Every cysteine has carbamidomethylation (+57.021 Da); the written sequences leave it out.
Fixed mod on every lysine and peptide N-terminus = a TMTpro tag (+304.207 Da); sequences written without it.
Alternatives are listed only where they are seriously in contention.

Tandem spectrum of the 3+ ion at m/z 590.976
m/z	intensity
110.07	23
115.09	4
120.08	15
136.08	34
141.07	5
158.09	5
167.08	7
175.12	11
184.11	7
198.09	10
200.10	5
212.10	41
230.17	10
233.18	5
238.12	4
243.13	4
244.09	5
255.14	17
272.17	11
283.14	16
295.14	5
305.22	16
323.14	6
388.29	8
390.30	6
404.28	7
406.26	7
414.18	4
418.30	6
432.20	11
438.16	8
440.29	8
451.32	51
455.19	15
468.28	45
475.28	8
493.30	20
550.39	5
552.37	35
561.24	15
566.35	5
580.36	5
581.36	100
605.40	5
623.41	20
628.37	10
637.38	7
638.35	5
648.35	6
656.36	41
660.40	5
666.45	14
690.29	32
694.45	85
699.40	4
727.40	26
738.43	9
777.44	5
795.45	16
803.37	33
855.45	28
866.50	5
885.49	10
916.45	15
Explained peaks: y1 +R at 175.12, y2 +P at 272.17, y3 +C at 432.20, y4 +E at 561.24, y5 +E at 690.29, y6 +L at 803.37, y7 +L at 916.45, b1 +T at 406.26, b2 +S at 493.30, b3 +Y at 656.36, b4 +A at 727.40, b5 +Q at 855.45, y1-NH3 at 158.09, y2-NH3 at 255.14, b2-H2O at 475.28, b3-H2O at 638.35, a3 at 628.37, a4 at 699.40, imm(Y) at 136.08, whole tag at 305.22
Ranked matches:
  TSYAQLLEECPR 90%
Mods: only the fixed ones
Calculated mass: 1769.8943 Da
Explained intensity: 34%
Bond coverage: 11 of 11
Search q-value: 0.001
Source protein: Epiplakin (EPPK1, P58107)
Organism: Homo sapiens
Measured neutral mass: 1769.906 Da
Residues whose order the peaks leave open: none

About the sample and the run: Species: Homo sapiens. Sample details: material: cells. Proteolysis: trypsin. The experiment used HCD for fragmentation.